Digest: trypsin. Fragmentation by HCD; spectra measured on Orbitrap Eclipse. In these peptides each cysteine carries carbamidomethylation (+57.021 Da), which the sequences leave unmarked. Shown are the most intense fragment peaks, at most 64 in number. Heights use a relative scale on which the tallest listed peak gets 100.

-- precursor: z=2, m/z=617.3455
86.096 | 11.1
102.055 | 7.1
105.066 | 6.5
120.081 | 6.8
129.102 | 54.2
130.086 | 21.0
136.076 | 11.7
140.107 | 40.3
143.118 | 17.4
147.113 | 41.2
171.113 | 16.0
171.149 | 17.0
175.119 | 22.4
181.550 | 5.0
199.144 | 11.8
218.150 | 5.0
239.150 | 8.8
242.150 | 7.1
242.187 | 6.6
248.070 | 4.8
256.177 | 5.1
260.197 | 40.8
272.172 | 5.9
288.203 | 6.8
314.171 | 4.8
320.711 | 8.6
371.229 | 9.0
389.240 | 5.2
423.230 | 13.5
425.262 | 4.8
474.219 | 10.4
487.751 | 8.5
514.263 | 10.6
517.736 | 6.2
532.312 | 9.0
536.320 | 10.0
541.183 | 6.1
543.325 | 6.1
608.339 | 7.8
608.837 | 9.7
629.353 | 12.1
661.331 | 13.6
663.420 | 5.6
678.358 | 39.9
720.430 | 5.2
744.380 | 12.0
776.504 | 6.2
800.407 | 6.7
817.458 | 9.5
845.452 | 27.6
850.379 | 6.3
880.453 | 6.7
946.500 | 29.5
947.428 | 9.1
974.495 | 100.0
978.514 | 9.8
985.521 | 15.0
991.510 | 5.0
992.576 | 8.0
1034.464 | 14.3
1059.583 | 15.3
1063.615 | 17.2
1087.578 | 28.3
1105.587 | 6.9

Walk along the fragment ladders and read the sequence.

For the precursor at m/z 617.3455 in charge state 2+, the neutral mass is 1232.676 Da.

y ions, from the C-terminus, starting at water plus a proton (19.018):
y1 147.113: +128.095 = K
y2 260.197: +113.084 = L/I
y3 389.240: +129.043 = E
y ion 720.430: +331.190 = residues left unassigned
y ion 978.514: +258.084 = perhaps E + E
Subtracting the last y ion from MH+: 255.17 = a gap that may be R + V (this step gives no order)

b ladder as read from the N-terminus, with a proton (1.007) as the base:
b2 256.177: +255.170 = a gap that may be R + V (this step gives no order)
b4 514.263: +258.086 = perhaps E + E
b5 661.331: +147.068 = F
b ion 845.452: +184.121 = a gap that may be A + L/I (this step gives no order)
b ion 974.495: +129.043 = E
b ion 1087.578: +113.083 = L/I
What remains between the final b ion and the whole peptide (MH+, less water)? 128.10 = K

Together the steps give {255.170}{258.086}F{184.121}ELK, with each open stretch written as its mass. L is written for L/I.

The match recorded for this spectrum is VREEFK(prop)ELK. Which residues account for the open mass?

Gap 255.170 -> VR (255.170)
Gap 258.086 -> EE (258.085)
Gap 184.121 -> K(prop) (184.121)
The peptide's calculated mass is 1232.676 Da.

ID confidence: 90%
Annotation:
86.096 imm L/I
102.055 imm E
120.081 imm F
129.102 y1-H2O
130.086 y1-NH3
147.113 y1
239.150 b2-NH3
242.187 y2-H2O
256.177 b2
260.197 y2
314.171 K(prop)E internal
371.229 y3-H2O
389.240 y3
423.230 b6++
487.751 b7++
514.263 b4
608.339 p-H2O++
608.837 p-NH3++
661.331 b5
720.430 y5
817.458 a6
845.452 b6
946.500 a7
974.495 b7
978.514 y7
1059.583 a8
1087.578 b8